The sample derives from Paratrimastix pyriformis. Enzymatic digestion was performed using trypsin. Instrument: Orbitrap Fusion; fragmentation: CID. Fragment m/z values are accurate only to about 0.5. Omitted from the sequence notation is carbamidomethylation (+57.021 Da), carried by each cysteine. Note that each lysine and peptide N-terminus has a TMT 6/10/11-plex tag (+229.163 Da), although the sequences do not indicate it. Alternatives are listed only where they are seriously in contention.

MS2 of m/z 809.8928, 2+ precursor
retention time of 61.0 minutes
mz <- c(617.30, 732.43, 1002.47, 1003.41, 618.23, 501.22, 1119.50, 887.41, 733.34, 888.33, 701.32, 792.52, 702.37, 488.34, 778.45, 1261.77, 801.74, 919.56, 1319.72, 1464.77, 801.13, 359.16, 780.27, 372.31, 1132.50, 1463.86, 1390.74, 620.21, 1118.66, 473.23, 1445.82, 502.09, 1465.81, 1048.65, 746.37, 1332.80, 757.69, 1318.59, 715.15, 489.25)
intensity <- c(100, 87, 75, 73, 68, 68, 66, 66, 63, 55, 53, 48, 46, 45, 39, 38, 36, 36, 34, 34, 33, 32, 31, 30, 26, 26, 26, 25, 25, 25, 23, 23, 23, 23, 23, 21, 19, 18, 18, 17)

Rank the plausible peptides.
AAEAEADDEEALR
Estimated confidence: 0.99

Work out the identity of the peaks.
617.30 is y5, 732.43 is y6, 1002.47 is b8, 501.22 is b3, 887.41 is b7, 701.32 is b5, 488.34 is y4, 801.74 is prec-NH3++, 801.13 is prec-H2O++, 359.16 is y3, 372.31 is b2, 1118.66 is y10, 473.23 is a3, 502.09 is b3 isotope, 1318.59 is y12, 489.25 is y4 isotope